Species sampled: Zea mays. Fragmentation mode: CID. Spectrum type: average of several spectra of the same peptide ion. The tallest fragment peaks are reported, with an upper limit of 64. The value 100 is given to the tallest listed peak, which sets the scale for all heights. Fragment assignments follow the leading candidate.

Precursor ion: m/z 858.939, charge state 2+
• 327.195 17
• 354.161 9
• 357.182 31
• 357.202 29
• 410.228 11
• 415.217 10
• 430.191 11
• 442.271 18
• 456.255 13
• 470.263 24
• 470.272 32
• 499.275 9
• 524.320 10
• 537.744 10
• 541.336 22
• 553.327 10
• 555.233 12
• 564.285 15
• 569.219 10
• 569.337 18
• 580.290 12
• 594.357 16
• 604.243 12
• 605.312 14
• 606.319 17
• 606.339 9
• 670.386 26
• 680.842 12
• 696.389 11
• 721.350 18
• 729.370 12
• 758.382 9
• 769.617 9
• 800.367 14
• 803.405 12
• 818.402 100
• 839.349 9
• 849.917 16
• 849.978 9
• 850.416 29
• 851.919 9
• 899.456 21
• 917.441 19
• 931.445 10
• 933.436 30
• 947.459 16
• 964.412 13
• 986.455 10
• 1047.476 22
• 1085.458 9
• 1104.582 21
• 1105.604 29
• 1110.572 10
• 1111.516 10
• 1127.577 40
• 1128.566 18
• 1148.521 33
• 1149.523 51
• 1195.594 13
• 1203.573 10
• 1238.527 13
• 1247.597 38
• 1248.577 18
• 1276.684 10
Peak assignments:
- b3, 357.182
- int. VTND, 430.191
- a4, 442.271
- int. GWIV, 456.255
- b4, 470.272
- b5, 569.337
- y5, 606.339
- b6, 670.386
- y12++, 680.842
- y6, 721.350
- y7, 818.402
- parent-H2O++, 849.917
- parent-NH3++, 850.416
- b8, 899.456
- y8, 933.436
- y9, 1047.476
- b10, 1111.516
- y10, 1148.521
- y11, 1247.597
Rank 1: LGWIVTNDPN[Deamidated]GVFQR
Assignment confidence: almost certain
Mods: deamidation on N10 | Molecular formula: C78H117N21O23 | Calculated mass: 1715.8631 Da | Bonds covered: 8 of 14 | Order taken from the database: L1-W3, G11-R15